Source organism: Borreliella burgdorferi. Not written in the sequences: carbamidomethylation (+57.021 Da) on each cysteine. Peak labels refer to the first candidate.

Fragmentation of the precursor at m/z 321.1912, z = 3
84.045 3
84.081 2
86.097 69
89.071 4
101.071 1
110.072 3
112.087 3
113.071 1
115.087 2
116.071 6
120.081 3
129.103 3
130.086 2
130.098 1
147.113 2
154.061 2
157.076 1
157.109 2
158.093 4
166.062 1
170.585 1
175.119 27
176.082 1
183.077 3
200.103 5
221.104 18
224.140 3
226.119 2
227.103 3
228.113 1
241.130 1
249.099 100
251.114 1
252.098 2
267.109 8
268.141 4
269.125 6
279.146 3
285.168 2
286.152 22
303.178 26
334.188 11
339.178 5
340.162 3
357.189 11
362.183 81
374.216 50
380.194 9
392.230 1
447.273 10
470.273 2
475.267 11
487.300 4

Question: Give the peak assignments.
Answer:
175.119 → y1
303.178 → y2
374.216 → y3
487.300 → y4
249.099 → b2
362.183 → b3
475.267 → b4
157.109 → y1-H2O
158.093 → y1-NH3
285.168 → y2-H2O
286.152 → y2-NH3
357.189 → y3-NH3
470.273 → y4-NH3
84.045 → a1
221.104 → a2
334.188 → a3
447.273 → a4
200.103 → AQ internal
86.097 → imm L/I
101.071 → imm Q
110.072 → imm H
112.087 → imm R-NH3

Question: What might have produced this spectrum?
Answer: [Glu->pyro-Glu]-EHLLLAQR
Assignment confidence: 99%
Runners-up: none

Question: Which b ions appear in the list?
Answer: b2, b3 and b4.